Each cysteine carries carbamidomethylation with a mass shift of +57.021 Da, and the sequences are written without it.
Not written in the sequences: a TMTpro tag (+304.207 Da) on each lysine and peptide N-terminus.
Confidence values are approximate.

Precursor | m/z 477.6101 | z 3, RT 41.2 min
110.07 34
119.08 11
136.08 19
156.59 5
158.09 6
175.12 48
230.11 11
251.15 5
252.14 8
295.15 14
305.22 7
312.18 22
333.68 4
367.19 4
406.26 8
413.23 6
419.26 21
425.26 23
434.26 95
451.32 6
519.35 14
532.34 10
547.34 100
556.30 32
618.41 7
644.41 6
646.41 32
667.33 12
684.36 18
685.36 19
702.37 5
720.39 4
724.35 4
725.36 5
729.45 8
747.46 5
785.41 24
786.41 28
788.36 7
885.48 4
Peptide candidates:
1. ELVTQMIHR [0.99]
Modified residues: only the fixed ones
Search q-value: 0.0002
Protein match: Phosphoinositide 3-kinase regulatory subunit 4 (PIK3R4, Q99570)
Position in protein: 288-296
Species: Homo sapiens
Measured neutral mass: 1429.808 Da
Fragment matches: 175.12 y(1), 312.18 y(2), 156.59 y(2)^2, 425.26 y(3), 556.30 y(4), 684.36 y(5), 785.41 y(6), 434.26 b(1), 547.34 b(2), 646.41 b(3), 747.46 b(4), 158.09 y(1)-NH3, 295.15 y(2)-NH3, 667.33 y(5)-NH3, 729.45 b(4)-H2O, 406.26 a(1), 519.35 a(2), 618.41 a(3), 230.11 internal TQ, 251.15 internal IH, 110.07 immonium H, 305.22 cleaved tag

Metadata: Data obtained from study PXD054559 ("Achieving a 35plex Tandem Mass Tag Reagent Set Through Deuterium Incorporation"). The sample was obtained from Homo sapiens. The peptides come from proteins digested with trypsin. Fragmentation mode: HCD.